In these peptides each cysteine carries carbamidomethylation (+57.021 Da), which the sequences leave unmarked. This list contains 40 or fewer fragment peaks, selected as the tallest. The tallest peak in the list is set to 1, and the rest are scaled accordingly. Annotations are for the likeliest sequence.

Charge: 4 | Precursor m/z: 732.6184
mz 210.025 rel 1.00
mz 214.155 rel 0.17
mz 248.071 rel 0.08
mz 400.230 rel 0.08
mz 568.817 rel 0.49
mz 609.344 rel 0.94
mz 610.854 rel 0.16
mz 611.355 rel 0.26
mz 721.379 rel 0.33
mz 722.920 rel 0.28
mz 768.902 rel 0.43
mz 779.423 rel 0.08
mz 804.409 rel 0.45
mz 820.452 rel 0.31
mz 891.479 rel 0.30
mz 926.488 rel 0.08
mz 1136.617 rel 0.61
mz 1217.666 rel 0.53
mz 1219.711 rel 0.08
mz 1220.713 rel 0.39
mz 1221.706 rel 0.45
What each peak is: 400.230 (y4); 568.817 (y10^2); 721.379 (b6); 768.902 (y14^2); 779.423 (y7); 804.409 (y15^2); 820.452 (b7); 891.479 (b8); 926.488 (y8); 1136.617 (y10)
Best hit: VAVHWQVADGEQASANQPLFHLEGPAR
Certainty: strong
Could also be: none
PTMs: none
Elemental formula: C130H195N39O39
Precursor mass error: -1.0 ppm
Backbone bonds with an ion: 9 of 26
Protein's organism: Pseudomonas putida
Observed mass: 2926.444 Da
Order not fixed by the main ion series: V1-Q6, D9-Q12, S14-Q17, P18-L19, H21-E23, G24-R27

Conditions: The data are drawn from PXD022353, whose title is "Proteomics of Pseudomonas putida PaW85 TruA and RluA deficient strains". Source species: Pseudomonas putida KT2440. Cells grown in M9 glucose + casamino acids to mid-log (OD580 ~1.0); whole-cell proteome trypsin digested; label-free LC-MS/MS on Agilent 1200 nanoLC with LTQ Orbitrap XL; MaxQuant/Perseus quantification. Conditions of this sample: strain: PaW85 (KT2440 isogenic); material: whole cells; genotype: wild type; medium: M9 glucose + casamino acids; time: mid-log phase. The protease used was trypsin. The spectra were recorded on LTQ Orbitrap XL.